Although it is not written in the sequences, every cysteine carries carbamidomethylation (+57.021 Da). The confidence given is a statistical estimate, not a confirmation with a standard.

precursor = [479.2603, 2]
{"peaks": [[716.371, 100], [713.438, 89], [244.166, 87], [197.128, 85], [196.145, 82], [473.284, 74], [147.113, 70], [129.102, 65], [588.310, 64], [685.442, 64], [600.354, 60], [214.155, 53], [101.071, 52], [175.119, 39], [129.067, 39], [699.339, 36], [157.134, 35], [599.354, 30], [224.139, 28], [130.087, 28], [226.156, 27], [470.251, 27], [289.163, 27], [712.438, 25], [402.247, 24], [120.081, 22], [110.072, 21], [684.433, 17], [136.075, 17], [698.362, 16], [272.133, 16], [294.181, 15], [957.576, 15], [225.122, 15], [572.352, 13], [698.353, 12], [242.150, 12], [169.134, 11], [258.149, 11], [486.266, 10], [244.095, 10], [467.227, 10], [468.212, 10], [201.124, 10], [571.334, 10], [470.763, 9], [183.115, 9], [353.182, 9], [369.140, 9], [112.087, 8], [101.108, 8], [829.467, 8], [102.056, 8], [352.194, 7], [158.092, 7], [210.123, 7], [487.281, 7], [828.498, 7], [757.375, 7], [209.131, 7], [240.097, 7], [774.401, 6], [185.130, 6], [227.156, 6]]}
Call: QIQDAINR
Chance of being right: 99%
Molecular formula: C39H68N14O14 | Error: +2.2 ppm | Share of listed intensity explained: 36% | Cleavages seen: 6 of 7 | Source protein: ATP synthase peripheral stalk subunit b, mitochondrial (Atp5pb, P19511) | Location: 145-152 | Taxon: Rattus norvegicus
Marked peaks: 101.07 (a1); 112.09 (Imm-R-NH3); 158.09 (y1-NH3); 175.12 (y1); 214.16 (a2); 224.14 (b2-H2O); 225.12 (b2-NH3); 242.15 (b2); 272.13 (y2-NH3); 289.16 (y2); 353.18 (b3-NH3); 402.25 (y3); 467.23 (b4-H2O); 468.21 (b4-NH3); 470.25 (parent-H2O++); 473.28 (y4); 588.31 (y5); 698.36 (y6-H2O); 699.34 (y6-NH3); 716.37 (y6)

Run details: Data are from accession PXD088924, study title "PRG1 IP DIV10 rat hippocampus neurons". In terms of species, the sample is from Rattus norvegicus. Protease: trypsin. These spectra were measured on Q Exactive HF-X. These are deconvoluted peaks, so an ion of higher charge, the precursor included, can appear at its 1+ m/z.